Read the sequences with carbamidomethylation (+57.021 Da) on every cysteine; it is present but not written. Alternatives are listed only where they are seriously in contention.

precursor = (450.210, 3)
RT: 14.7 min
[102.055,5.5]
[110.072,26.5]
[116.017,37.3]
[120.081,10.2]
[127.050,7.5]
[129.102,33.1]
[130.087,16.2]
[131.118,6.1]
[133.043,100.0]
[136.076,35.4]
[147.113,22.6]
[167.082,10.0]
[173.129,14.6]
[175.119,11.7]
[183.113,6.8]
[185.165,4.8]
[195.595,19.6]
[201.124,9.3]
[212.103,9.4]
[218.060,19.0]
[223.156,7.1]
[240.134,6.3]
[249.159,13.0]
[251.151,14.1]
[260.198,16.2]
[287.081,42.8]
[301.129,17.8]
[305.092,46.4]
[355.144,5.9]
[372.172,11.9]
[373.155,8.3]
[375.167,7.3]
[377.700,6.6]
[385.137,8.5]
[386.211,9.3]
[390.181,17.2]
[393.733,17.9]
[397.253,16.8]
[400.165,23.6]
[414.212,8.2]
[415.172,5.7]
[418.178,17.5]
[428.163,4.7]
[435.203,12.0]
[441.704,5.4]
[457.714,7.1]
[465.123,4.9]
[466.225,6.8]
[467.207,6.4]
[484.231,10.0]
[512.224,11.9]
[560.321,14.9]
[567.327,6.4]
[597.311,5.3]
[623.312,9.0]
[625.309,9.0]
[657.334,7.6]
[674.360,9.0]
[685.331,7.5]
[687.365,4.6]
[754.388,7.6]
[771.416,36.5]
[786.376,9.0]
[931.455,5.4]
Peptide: CGSICPNYHLK (confidence 0.99)
Chemical formula: C57H89N17O17S2
Monoisotopic mass: 1347.6064 Da
Backbone bonds with an ion: 9 of 10
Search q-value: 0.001
From protein: 40S ribosomal protein S15a (H312_02656, A0A059EYW7)
Taxon: Anncaliia algerae
Fragment assignments:
| m/z | ion |
|---|---|
| 110.072 | imm H |
| 129.102 | y1-H2O |
| 130.087 | y1-NH3 |
| 133.043 | a1 |
| 136.076 | imm Y |
| 147.113 | y1 |
| 173.129 | int SI-CO |
| 183.113 | int SI-H2O |
| 201.124 | int SI |
| 212.103 | int PN |
| 218.060 | b2 |
| 223.156 | int HL-CO |
| 251.151 | int HL |
| 260.198 | y2 |
| 287.081 | b3-H2O |
| 301.129 | int YH |
| 305.092 | b3 |
| 375.167 | int PNY |
| 377.700 | y6-NH3²⁺ |
| 386.211 | y6²⁺ |
| 390.181 | a4 |
| 397.253 | y3 |
| 400.165 | b4-H2O |
| 414.212 | int YHL |
| 415.172 | int NYH |
| 418.178 | b4 |
| 457.714 | y7-NH3²⁺ |
| 466.225 | y7²⁺ |
| 512.224 | int PNYH |
| 560.321 | y4 |
| 625.309 | int PNYHL |
| 657.334 | y5-NH3 |
| 674.360 | y5 |
| 754.388 | y6-NH3 |
| 771.416 | y6 |
| 931.455 | y7 |

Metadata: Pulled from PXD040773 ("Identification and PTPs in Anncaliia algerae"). The material is from Anncaliia algerae. Digestion enzyme: trypsin. Spectra from Q Exactive HF, fragmentation method HCD.